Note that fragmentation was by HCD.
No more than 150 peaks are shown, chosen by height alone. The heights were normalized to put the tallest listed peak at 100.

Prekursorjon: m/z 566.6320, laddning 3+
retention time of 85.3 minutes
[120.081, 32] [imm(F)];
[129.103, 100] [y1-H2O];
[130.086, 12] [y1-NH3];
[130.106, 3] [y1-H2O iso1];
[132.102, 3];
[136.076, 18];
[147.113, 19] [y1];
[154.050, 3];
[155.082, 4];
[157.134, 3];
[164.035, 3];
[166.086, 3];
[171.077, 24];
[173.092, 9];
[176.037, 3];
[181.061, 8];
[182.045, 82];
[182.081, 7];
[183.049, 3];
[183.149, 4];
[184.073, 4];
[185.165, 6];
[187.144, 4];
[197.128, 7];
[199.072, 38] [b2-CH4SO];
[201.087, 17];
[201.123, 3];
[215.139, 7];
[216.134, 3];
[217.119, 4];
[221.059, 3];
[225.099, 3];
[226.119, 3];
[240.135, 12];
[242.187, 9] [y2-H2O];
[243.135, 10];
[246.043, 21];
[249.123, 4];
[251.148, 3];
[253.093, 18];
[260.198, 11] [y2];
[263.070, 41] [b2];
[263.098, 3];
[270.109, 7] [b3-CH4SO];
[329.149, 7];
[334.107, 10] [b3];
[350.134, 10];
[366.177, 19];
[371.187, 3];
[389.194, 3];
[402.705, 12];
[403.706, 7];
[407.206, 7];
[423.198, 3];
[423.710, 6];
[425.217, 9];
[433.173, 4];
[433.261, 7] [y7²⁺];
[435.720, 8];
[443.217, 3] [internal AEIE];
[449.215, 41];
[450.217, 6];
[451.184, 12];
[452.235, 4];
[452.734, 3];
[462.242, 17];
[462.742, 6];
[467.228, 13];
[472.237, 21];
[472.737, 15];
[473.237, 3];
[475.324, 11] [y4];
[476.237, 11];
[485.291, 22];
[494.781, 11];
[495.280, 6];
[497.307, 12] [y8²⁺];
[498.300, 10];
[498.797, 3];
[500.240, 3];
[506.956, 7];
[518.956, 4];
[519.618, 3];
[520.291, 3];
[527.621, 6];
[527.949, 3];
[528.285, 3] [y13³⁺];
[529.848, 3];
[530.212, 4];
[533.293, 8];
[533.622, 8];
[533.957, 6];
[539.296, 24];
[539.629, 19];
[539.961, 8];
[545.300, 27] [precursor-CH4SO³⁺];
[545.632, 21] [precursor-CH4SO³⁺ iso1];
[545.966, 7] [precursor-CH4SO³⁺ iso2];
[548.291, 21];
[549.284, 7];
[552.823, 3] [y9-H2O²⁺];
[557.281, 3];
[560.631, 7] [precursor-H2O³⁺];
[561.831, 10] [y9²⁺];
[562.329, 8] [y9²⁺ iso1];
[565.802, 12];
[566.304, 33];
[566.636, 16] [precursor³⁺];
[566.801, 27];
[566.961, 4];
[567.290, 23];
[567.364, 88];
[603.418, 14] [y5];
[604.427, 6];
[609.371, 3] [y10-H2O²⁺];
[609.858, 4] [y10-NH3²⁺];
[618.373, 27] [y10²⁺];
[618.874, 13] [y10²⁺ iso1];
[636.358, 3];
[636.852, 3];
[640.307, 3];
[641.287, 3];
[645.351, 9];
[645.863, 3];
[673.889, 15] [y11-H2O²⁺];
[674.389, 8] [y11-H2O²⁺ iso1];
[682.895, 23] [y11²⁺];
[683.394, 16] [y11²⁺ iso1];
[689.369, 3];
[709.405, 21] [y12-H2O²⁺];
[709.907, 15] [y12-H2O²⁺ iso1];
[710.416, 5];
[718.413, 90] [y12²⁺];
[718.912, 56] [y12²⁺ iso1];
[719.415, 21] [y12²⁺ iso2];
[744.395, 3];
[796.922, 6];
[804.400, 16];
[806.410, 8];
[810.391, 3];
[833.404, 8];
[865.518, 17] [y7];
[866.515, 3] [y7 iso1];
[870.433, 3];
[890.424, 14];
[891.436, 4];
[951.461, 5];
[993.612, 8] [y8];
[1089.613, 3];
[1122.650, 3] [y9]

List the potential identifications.
DM(ox)AEIEKFDKSKLK [high]